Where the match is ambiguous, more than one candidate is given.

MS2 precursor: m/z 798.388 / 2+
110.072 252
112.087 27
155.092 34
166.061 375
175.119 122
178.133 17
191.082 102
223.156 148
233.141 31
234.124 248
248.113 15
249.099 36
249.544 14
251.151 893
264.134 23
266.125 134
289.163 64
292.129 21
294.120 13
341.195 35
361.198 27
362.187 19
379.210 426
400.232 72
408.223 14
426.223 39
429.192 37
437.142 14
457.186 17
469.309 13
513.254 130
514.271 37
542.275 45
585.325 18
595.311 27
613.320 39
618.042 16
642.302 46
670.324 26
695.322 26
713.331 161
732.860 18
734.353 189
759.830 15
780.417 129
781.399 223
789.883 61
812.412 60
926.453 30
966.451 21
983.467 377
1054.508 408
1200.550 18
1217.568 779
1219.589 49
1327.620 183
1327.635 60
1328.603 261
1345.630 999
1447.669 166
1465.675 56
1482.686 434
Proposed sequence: IHQYAGNVAESHGGR (confidence 99%)
Modified residues: none
Chemical formula: C67H102N24O22
Calculated monoisotopic mass: 1594.7601 Da
Bonds covered: 13 of 14
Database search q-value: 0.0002
Labelled peaks:
imm. H: 110.07
imm. R-NH3: 112.09
y1: 175.12
a2: 223.16
b2-H2O: 233.14
b2: 251.15
QY-CO internal: 264.13
HQ internal: 266.13
y3: 289.16
QY internal: 292.13
b3-H2O: 361.20
b3-NH3: 362.19
b3: 379.21
y4: 426.22
HQY internal: 429.19
y5: 513.25
b4: 542.28
y6: 642.30
y7-H2O: 695.32
y7: 713.33
precursor-NH3++: 789.88
y8: 812.41
y9: 926.45
y10-NH3: 966.45
y10: 983.47
y11: 1054.51
y12-NH3: 1200.55
y12: 1217.57
y13-H2O: 1327.62
y13-NH3: 1328.60
y13: 1345.63
y14-NH3: 1465.68
y14: 1482.69

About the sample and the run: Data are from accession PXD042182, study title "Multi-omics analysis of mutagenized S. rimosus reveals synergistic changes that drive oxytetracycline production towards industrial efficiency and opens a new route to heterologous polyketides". The sample comes from Streptomyces rimosus subsp. rimosus. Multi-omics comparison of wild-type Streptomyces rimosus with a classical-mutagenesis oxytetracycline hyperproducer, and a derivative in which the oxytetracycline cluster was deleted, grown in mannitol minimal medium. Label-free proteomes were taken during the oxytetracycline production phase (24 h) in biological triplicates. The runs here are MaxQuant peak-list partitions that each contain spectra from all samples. The sample: material: cells. The digestion used trypsin. Instrument = Q Exactive HF. Fragment m/z values are singly charged equivalents where a charge could be assigned, and as recorded otherwise.